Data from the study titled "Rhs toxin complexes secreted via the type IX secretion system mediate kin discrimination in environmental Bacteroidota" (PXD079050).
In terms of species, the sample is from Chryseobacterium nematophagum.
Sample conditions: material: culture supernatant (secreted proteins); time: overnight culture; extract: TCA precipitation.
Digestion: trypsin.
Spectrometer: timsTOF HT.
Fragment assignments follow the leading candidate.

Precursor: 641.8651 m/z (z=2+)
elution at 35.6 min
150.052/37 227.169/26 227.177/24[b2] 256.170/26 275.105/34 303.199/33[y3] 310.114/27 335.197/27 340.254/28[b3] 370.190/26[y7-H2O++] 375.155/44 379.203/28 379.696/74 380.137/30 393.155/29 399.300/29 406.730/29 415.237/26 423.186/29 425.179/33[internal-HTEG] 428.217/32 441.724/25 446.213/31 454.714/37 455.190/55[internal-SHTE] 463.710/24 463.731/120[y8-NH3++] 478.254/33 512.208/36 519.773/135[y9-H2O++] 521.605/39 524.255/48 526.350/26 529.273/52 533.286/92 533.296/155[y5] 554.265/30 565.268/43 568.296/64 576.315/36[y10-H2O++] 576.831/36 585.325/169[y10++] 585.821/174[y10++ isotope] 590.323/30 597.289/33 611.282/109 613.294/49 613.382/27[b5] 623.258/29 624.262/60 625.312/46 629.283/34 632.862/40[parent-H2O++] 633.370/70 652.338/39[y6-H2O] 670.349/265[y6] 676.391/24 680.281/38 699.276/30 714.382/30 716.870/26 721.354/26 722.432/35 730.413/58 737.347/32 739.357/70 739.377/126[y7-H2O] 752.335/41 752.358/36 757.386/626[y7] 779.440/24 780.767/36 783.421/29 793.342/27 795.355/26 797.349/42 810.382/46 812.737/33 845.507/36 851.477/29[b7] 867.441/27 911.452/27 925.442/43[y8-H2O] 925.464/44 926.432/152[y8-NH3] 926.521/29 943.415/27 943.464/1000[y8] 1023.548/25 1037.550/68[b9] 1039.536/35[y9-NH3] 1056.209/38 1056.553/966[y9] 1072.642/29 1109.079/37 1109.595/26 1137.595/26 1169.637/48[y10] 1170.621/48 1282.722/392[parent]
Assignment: LLLWSHTEGVK
Confidence in the match: 99%
Chemical formula: C60H95N15O16 | Theoretical neutral mass: 1281.7081 Da | Matched intensity: 64% | Stretches of unproven order: V10-K11